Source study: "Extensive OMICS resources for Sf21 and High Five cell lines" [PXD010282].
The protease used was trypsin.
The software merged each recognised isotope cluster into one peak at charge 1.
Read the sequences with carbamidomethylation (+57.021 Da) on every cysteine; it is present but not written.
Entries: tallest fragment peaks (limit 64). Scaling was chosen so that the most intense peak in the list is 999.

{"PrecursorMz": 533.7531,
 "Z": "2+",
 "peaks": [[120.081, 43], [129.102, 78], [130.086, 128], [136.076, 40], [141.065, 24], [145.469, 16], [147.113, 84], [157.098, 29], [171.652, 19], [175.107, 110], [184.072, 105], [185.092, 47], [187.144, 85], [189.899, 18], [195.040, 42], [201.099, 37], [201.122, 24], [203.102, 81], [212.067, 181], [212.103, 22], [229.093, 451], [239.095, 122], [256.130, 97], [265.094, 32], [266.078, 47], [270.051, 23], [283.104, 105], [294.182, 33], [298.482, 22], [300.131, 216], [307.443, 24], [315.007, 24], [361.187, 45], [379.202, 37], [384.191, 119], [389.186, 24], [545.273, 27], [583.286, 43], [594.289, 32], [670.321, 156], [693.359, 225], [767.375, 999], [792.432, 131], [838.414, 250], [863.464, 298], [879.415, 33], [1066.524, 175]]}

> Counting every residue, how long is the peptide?
Residue count: 10.

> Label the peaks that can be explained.
imm(F): 120.081
y1-H2O: 129.102
y1-NH3: 130.086
y1: 147.113
internal-PS-CO: 157.098
internal-PS: 185.092
a2: 201.099
b2-NH3: 212.067
b2: 229.093
internal-APS: 256.130
b3-NH3: 283.104
b3: 300.131
y3-H2O: 361.187
y3: 379.202
y7^2: 384.191
y5: 583.286
y6: 670.321
y7: 767.375
y8: 838.414

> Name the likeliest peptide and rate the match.
NNAPSGFTMK, high, 99%

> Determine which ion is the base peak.
The signal at m/z 767.375 is annotated y7: the last 7 residues (PSGFTMK), charge 1+.

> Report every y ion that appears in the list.
y1, y3, y5, y6, y7 and y8.

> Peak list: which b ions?
b2 and b3.

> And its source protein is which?
Nuclear export mediator factor NEMF (LOC113504953, A0A7E5WRL0, Trichoplusia ni), residues 67 to 76.